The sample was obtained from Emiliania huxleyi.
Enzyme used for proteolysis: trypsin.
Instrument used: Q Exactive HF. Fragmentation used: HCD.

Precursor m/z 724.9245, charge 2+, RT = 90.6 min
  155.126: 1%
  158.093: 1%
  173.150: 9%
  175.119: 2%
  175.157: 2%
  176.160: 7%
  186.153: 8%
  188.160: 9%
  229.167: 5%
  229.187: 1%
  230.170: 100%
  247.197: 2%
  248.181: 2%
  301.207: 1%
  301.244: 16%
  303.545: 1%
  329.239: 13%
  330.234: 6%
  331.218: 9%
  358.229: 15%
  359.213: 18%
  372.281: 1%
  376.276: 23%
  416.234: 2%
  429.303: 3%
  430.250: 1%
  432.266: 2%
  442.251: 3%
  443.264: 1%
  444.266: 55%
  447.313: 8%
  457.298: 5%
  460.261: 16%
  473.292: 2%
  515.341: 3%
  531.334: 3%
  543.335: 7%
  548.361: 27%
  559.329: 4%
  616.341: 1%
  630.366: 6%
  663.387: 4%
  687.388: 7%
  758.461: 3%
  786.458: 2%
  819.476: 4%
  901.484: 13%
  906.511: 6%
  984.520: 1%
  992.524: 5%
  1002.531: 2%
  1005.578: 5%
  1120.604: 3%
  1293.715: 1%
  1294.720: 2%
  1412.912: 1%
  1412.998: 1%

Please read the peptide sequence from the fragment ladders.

At charge 2+, a precursor m/z of 724.9245 gives a neutral mass of 1447.834 Da.

From a start of water plus a proton (19.018), the y ions read from the C-terminal end:
y1 376.276: +357.258 = K(+229.16)
y2 447.313: +71.037 = A
y3 548.361: +101.048 = T
y4 663.387: +115.026 = D
y? 819.476: +156.089 = possibly R, or G + V (order not shown)
y? 906.511: +87.035 = S
y? 1005.578: +99.067 = V
y? 1120.604: +115.026 = D
From the last y ion up to MH+: 328.24 = V with the terminal +229.16

Here is the b series, read from the N-terminus and starting from a proton (1.007):
b1 329.239: +328.232 = V with the terminal +229.16
b2 444.266: +115.027 = D
b3 543.335: +99.069 = V
b4 630.366: +87.031 = S
b5 687.388: +57.022 = G
b6 786.458: +99.070 = V
b7 901.484: +115.026 = D
b8 1002.531: +101.047 = T
End of the b ladder to MH+ - H2O: 428.30 = possibly A + K(+229.16) (order not shown)

Peptide matched to the spectrum: [+229.1629]-VDVSGVDTAK[+229.1629], computed mass 1447.829 Da.

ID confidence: 0.99
Assigned peaks:
| m/z | ion |
|---|---|
| 376.276 | y1 |
| 447.313 | y2 |
| 548.361 | y3 |
| 663.387 | y4 |
| 819.476 | y6 |
| 906.511 | y7 |
| 1005.578 | y8 |
| 1120.604 | y9 |
| 329.239 | b1 |
| 444.266 | b2 |
| 543.335 | b3 |
| 630.366 | b4 |
| 687.388 | b5 |
| 786.458 | b6 |
| 901.484 | b7 |
| 1002.531 | b8 |
| 429.303 | y2-H2O |
| 531.334 | y3-NH3 |
| 984.520 | b8-H2O |
| 301.244 | a1 |
| 515.341 | a3 |
| 758.461 | a6 |
| 230.170 | intact tag |